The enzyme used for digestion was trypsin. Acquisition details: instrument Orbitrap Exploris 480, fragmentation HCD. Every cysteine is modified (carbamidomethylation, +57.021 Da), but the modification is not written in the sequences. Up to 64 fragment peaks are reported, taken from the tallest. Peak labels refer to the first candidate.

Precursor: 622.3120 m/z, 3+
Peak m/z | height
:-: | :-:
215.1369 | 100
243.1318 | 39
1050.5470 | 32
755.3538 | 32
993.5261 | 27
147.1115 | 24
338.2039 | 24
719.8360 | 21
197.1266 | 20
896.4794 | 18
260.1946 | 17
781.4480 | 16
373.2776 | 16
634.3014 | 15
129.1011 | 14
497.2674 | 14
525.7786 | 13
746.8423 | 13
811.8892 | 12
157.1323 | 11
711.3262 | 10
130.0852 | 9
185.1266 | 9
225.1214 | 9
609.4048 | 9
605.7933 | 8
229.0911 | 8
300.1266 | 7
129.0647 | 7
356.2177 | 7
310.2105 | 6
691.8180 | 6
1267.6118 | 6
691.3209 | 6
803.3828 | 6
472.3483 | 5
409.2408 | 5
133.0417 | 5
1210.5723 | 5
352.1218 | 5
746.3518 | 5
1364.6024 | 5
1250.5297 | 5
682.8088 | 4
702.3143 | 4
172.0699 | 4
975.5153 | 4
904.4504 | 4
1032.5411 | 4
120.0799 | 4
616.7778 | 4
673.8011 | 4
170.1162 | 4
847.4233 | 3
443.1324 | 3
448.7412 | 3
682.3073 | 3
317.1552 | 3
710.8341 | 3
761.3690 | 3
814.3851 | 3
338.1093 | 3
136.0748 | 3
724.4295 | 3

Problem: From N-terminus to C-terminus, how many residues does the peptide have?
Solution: It contains 18 residues.

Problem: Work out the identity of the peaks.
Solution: 147.1115 y1 +K; 260.1946 y2 +L; 373.2776 y3 +L; 472.3483 y4 +V; 609.4048 y5 +H; 724.4295 y6 +D; 781.4480 y7 +G; 896.4794 y8 +N(deam); 448.7412 y8^2; 993.5261 y9 +P; 497.2674 y9^2; 1050.5470 y10 +G; 525.7786 y10^2; 1210.5723 y11 +C; 605.7933 y11^2; 1267.6118 y12 +G; 634.3014 y12^2; 691.3209 y13^2 +N; 719.8360 y14^2 +G; 755.3538 y15^2 +A; 811.8892 y16^2 +I; 243.1318 b2 +EI; 356.2177 b3 +I; 129.1011 y1-H2O; 130.0852 y1-NH3; 975.5153 y9-H2O; 1032.5411 y10-H2O; 1364.6024 y13-NH3; 682.8088 y13-NH3^2; 710.8341 y14-H2O^2; 711.3262 y14-NH3^2; 746.3518 y15-H2O^2; 746.8423 y15-NH3^2; 803.3828 y16-NH3^2; 225.1214 b2-H2O; 338.2039 b3-H2O; 409.2408 b4-H2O; 215.1369 a2; 129.0647 internal AG; 157.1323 internal IA-CO; 172.0699 internal GN; 185.1266 internal IA; 229.0911 internal GNG; 300.1266 internal AGNG; 133.0417 imm(C(cam)); 691.8180 y13^2+i

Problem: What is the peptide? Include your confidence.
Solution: EIIAGNGCGPN(deam)GDHVLLK
Assignment confidence: 99%

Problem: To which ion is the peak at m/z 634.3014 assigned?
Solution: At m/z 634.3014 the ion is y12^2, which denotes the last 12 residues (GCGPNGDHVLLK), charge 2+.